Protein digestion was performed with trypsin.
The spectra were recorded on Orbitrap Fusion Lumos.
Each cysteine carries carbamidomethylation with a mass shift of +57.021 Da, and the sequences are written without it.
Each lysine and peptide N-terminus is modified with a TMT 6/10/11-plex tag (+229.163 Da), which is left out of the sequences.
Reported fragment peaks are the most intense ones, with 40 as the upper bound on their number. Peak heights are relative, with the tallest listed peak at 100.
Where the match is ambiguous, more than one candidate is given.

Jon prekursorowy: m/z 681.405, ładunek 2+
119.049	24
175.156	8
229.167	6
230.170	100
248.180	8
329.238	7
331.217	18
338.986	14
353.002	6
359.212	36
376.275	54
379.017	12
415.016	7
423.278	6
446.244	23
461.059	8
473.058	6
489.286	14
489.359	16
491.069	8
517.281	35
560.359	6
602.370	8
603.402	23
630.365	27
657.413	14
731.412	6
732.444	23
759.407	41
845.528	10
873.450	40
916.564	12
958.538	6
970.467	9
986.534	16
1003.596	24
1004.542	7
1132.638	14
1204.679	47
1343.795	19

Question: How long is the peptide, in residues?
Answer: 8 residues.

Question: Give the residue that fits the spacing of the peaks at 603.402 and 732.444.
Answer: The gap equals 129.042 and corresponds to glutamate (E), which has a residue mass of 129.043.

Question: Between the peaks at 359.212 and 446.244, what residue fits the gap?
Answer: The difference is 87.032, which corresponds to serine (S), residue mass 87.032.

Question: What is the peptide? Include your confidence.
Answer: ESALENLK
Certainty: confident

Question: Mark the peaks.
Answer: tag ion at 230.170, y1 at 376.275, b5 at 759.407, b6 at 873.450, b1 at 359.212, b3 at 517.281, b4 at 630.365, y7 at 1003.596, b2 at 446.244, y3 at 603.402, y4 at 732.444, a1 at 331.217, y2 at 489.359, b7 at 986.534, a3 at 489.286, y6 at 916.564, y5 at 845.528, a4 at 602.370, a7 at 958.538, a5 at 731.412

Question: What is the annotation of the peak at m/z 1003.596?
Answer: The signal at m/z 1003.596 corresponds to y7, namely the last 7 residues (SALENLK), charge 1+.

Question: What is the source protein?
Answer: Nesprin-1 (Syne1, Q6ZWR6), residues 3163 to 3170.

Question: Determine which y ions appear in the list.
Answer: y1, y2, y3, y4, y5, y6 and y7.

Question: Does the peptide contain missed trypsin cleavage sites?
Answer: Zero.